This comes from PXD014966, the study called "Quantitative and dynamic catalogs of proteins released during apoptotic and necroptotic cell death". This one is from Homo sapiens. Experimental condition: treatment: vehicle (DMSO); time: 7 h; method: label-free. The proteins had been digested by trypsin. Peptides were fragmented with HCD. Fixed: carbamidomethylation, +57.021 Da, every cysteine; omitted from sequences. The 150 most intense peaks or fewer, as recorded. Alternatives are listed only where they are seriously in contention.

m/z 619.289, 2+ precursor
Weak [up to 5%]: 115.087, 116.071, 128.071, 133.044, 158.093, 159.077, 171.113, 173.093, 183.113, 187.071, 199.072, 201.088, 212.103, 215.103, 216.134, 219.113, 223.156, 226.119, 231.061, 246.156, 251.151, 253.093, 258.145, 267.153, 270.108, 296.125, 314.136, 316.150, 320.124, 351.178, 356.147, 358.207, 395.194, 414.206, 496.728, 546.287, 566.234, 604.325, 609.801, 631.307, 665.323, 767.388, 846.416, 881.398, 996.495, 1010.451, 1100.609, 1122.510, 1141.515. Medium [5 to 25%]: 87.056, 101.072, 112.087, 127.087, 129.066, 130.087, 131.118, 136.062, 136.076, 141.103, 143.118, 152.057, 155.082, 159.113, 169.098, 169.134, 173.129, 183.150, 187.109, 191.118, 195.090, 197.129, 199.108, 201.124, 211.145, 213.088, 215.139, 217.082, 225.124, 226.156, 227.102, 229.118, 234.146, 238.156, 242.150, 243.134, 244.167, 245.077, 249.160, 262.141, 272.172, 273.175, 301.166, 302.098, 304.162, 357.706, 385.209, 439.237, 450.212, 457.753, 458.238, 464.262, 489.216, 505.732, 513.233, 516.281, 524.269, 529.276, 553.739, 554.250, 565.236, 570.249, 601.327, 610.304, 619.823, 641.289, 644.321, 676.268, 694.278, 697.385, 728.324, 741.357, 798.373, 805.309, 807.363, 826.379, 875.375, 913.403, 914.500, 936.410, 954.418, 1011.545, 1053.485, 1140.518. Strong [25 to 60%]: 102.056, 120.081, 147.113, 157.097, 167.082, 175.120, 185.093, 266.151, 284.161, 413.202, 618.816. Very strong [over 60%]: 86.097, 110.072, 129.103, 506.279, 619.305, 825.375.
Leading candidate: PSVEPSAGHDEL
Chance of being right: 0.99
Chemical formula: C52H80N14O21 | Theoretical neutral mass: 1236.5622 Da | Intensity explained: 36% | Cleavages seen: 10 of 11 | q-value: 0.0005 | Neutral mass: 1236.563 Da
Fragment matches:
m/z 513.233: y4
m/z 570.249: y5
m/z 641.289: y6
m/z 728.324: y7
m/z 825.375: y8
m/z 954.418: y9
m/z 1053.485: y10
m/z 1140.518: y11
m/z 185.093: b2
m/z 284.161: b3
m/z 413.202: b4
m/z 489.216: b10++
m/z 553.739: b11++
m/z 243.134: y2-H2O
m/z 807.363: y8-H2O
m/z 936.410: y9-H2O
m/z 1122.510: y11-H2O
m/z 167.082: b2-H2O
m/z 266.151: b3-H2O
m/z 395.194: b4-H2O
m/z 157.097: a2
m/z 385.209: a4
m/z 296.125: int. EPS-H2O
m/z 314.136: int. EPS
m/z 316.150: int. SVE
m/z 450.212: int. PSAGH
m/z 565.236: int. PSAGHD
m/z 86.097: imm(L/I)
m/z 102.056: imm(E)
m/z 110.072: imm(H)
m/z 267.153: b3-H2O isotope
m/z 414.206: b4 isotope
m/z 826.379: y8 isotope
m/z 1141.515: y11 isotope